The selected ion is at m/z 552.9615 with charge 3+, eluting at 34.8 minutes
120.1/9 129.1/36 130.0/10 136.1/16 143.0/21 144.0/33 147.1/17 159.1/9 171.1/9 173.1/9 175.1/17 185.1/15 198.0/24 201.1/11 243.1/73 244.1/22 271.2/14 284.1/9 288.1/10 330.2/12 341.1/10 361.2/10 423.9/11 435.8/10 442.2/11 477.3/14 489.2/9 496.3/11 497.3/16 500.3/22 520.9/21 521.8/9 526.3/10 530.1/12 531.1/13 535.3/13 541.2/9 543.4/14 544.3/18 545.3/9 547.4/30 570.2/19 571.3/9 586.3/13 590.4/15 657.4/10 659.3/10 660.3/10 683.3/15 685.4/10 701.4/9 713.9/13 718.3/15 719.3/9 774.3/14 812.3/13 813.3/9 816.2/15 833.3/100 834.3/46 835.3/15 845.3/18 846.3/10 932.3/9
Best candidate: [+57.0215]-RLDQLEADNKELR, probability 45%; RLD[+57.0215]QLEADNKELR, probability 25%
Same sequence; the site is what is uncertain.
Neutral mass: 1655.863 Da
Assigned peaks, assuming the first:
- 175.1: y1
- 271.2: y2-NH3
- 288.1: y2
- 442.2: b3 or b7++
- 544.3: y9++
- 570.2: b4
- 571.3: b4 M+1
- 659.3: y5
- 683.3: b5
- 685.4: b11++
- 774.3: y6
- 812.3: b6
- 845.3: y7
- 846.3: y7 M+1

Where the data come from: The material is from Exaiptasia diaphana. The sample: material: host tissue fraction (symbionts removed). Digestion enzyme: trypsin. Run on Orbitrap Fusion Lumos, fragmented with HCD. Fragments were measured at unit resolution, so match them within 0.5 m/z.